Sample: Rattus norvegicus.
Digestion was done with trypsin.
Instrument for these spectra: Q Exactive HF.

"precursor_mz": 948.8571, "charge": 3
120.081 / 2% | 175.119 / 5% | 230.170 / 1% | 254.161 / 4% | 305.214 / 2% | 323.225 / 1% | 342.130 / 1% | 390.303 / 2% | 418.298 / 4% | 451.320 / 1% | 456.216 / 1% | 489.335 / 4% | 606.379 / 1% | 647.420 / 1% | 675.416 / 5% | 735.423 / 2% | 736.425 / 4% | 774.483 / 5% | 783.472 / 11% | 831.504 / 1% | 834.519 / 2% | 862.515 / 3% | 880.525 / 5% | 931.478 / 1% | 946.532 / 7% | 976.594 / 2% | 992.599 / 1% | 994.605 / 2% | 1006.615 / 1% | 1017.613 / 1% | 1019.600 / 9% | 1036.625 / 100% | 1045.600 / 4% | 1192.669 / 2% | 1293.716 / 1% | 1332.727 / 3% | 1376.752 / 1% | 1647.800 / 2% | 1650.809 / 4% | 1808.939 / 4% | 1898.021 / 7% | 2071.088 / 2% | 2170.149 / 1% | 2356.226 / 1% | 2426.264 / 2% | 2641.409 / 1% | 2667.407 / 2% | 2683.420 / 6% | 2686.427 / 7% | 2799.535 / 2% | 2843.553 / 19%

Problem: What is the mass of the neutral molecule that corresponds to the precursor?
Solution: It comes to 2843.549 Da, via (m/z − 1.00728) × 3.

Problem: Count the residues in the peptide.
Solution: 23 residues long.

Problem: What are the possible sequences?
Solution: [TMTpro]-LAWVGDVFTTTPTDPRPLTSPLR (99%)

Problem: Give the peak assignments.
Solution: F immonium 120.081, y1 175.119, PR internal 254.161, intact tag 305.214, a1 390.303, b1 418.298, b2 489.335, a3 647.420, b3 675.416, b4 774.483, y7 783.472, b5 831.504, b6 946.532, y9-17 1019.600, y9 1036.625, b7 1045.600, b8 1192.669, b9 1293.716, y12-17 1332.727, b10-18 1376.752, b14 1808.939, y19 2071.088, y20 2170.149, y21 2356.226